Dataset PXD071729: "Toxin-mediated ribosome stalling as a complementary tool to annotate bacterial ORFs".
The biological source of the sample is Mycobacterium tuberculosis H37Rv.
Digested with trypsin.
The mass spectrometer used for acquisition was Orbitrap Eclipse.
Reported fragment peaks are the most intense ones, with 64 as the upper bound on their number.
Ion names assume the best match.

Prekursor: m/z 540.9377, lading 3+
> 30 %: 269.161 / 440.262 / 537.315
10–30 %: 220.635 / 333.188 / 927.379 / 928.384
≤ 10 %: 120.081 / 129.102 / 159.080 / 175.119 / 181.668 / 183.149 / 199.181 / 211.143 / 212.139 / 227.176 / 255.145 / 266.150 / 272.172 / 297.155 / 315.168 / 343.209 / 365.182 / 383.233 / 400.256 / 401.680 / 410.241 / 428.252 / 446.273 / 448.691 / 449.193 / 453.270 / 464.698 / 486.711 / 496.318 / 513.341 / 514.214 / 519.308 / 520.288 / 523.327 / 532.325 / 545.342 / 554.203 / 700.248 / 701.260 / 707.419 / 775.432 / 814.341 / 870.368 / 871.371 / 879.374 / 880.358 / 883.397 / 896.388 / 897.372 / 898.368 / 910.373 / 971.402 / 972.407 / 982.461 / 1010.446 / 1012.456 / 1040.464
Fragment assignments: 120.08 immonium F, 175.12 y1, 183.15 internal-IP-CO, 199.18 a2, 211.14 internal-IP, 220.64 y4++, 227.18 b2, 255.15 y2-NH3, 266.15 internal-PPA, 269.16 y5++, 272.17 y2, 343.21 y3, 440.26 y4, 520.29 y5-NH3, 537.32 y5, 700.25 b6, 707.42 y7, 971.40 b9, 972.41 b9 isotope
Hits:
1. LLGSFELTGIPPAPR and an iron(III) ion in place of three protons (+52.911 Da), position not fixed by the fragments (probable)
Taxon: Mycobacterium tuberculosis
Precursor neutral mass: 1619.791 Da